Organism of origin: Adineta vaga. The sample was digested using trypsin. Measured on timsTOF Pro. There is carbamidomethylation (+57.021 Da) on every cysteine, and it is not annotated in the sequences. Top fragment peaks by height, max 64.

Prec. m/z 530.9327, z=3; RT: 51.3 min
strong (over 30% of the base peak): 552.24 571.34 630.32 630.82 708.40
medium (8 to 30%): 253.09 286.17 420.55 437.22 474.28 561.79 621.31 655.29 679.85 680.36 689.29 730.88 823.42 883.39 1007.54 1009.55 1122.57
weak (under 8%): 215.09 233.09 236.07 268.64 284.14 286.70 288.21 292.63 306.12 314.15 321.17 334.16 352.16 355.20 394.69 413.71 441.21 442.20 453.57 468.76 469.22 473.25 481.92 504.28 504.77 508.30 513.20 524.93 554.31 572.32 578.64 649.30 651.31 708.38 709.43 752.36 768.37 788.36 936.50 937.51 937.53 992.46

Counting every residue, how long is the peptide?
A total of 13 residues.

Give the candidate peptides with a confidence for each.
MTVHDALDHPWLR
Conf.: confident

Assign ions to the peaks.
571.34 y4, 708.40 y5, 630.82 y10²⁺ 13C, 630.32 y10²⁺, 883.39 b8, 474.28 y3, 680.36 y11²⁺ 13C, 621.31 y10-H2O²⁺, 561.79 y9²⁺, 420.55 y10³⁺, 679.85 y11²⁺, 823.42 y6, 655.29 b6, 1122.57 y9, 1007.54 y8, 286.17 y4²⁺, 253.09 internal HD, 437.22 internal HDAL, 937.51 y7 13C, 554.31 y4-NH3, 504.28 y8²⁺, 468.76 y7²⁺, 936.50 y7, 288.21 y2, 768.37 b7, 233.09 b2, 284.14 internal PW, 453.57 y11³⁺, 442.20 b8²⁺, 314.15 b3-H2O, 469.22 b4, 524.93 p-H2O³⁺, 215.09 b2-H2O, 292.63 b5²⁺